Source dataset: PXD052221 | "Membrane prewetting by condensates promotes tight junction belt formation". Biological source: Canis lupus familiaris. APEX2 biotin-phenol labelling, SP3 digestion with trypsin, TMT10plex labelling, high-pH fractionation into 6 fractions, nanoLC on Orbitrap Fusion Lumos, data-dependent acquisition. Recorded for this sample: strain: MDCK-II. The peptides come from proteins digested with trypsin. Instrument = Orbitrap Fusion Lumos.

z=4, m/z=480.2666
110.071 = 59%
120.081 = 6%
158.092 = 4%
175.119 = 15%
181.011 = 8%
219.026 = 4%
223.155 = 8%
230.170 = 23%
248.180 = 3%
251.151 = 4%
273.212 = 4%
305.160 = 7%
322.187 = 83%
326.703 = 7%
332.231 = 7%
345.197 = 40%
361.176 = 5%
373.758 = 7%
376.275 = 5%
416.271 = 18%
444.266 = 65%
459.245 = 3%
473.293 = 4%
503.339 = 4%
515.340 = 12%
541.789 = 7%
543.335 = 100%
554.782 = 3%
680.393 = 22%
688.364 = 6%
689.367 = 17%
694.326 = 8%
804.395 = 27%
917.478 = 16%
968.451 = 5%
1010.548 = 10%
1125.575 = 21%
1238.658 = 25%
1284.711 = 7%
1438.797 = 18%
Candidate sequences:
1. [+229.1629]-DVVHIDSEK[+229.1629]DFR, almost certain
Mods: a TMT 6/10/11-plex tag on the N-terminus and a TMT 6/10/11-plex tag on K9; Molecular formula: C79[13C]8H138N20[15N]2O26; Calculated mass: 1917.0362 Da; Backbone bonds with an ion: 8 of 11; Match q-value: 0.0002; Protein: Protein disulfide-isomerase A5 (PDIA5, A0A8C0TL18); Location: 152-163; Observed mass: 1917.037 Da; Residues whose order the peaks leave open: S7-D10
Identified fragments: 110.07 immonium H; 120.08 immonium F; 158.09 y1-NH3; 175.12 y1; 223.16 internal HI-CO; 230.17 tag ion; 251.15 internal HI; 305.16 y2-NH3; 322.19 y2; 345.20 b1; 416.27 a2; 444.27 b2; 459.25 y9+++; 473.29 internal K[+229.1629]D; 515.34 a3; 543.34 b3; 554.78 y7-NH3++; 680.39 b4; 688.36 y9++; 689.37 internal DSEK[+229.1629]; 1010.55 y6; 1125.58 y7; 1238.66 y8